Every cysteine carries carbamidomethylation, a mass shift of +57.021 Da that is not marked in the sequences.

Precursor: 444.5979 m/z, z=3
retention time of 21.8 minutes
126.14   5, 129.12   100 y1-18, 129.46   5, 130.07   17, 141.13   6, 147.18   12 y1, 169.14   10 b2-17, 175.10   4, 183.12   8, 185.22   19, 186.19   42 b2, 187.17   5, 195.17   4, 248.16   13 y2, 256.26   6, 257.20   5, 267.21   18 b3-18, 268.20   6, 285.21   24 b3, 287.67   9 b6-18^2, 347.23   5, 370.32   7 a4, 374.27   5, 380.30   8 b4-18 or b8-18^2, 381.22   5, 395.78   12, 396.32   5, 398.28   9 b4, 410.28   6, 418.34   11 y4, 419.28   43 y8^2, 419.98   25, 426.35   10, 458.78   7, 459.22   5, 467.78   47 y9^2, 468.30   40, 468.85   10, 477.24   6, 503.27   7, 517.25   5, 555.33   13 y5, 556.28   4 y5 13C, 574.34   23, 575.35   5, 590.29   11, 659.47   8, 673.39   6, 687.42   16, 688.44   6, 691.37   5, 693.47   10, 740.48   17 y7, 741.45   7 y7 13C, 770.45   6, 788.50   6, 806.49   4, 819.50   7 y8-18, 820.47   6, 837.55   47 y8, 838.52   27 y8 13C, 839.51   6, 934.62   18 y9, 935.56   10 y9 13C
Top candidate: GKVIPPGQHGLTK
Probability: 99%
Competing matches: -
Formula: C60H102N18O16 | Monoisotopic mass: 1330.7721 Da | Bonds covered: 9 of 12 | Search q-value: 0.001 | Protein match: Small ribosomal subunit protein uS4c (rps4, P48270)

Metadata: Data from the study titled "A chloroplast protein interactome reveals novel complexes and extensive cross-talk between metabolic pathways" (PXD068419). Sample origin: Chlamydomonas reinhardtii. Cryo-ground cells, digitonin solubilization, anti-FLAG magnetic bead pull-down with 3xFLAG peptide elution, short SDS-PAGE, in-gel trypsin digestion; nanoLC C18 30-min gradient, Orbitrap Fusion Lumos DDA positive mode, HCD ion-trap MS2. Experimental condition: material: cells; genotype: expressing Venus-3xFLAG-tagged chloroplast protein; treatment: anti-FLAG affinity purification; medium: TP medium, air bubbling, 150 umol photons m-2 s-1 light; extract: FLAG pull-down eluate, in-gel tryptic digest. Enzyme: trypsin. Mass spectrometer used: Orbitrap Fusion Lumos. Fragments were measured at unit resolution, so match them within 0.5 m/z.